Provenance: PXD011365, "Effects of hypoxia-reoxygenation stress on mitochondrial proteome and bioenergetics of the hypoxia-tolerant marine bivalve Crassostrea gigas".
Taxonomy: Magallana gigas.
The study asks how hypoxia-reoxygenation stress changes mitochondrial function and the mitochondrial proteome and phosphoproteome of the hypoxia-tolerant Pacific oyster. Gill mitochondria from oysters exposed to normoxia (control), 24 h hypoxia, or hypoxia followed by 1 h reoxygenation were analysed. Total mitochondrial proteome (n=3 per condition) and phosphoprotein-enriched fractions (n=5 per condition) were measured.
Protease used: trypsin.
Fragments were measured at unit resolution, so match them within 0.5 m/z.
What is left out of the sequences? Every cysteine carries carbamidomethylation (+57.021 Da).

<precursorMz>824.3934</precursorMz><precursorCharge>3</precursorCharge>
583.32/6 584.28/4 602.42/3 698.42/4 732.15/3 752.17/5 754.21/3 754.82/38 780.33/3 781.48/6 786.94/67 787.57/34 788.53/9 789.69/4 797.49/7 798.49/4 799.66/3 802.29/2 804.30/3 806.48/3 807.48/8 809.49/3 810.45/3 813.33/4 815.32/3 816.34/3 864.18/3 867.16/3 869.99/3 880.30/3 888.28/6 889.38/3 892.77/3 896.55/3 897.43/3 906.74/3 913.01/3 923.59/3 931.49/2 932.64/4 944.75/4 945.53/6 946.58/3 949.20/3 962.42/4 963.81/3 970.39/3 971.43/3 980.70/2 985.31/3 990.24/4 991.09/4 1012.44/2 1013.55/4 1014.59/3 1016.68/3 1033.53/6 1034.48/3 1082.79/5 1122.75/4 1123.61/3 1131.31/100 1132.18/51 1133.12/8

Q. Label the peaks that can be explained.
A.
583.32	y4
698.42	y5
797.49	y6
896.55	y7
1033.53	y8
1131.31	y19 2+
754.82	y19 3+
786.94	y20 3+
798.49	y6 iso1
1034.48	y8 iso1

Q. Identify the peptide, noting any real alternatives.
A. LPPGEDMNDWIAVHVVDFFNR
Chance of being right: 0.90
Close rivals: nothing close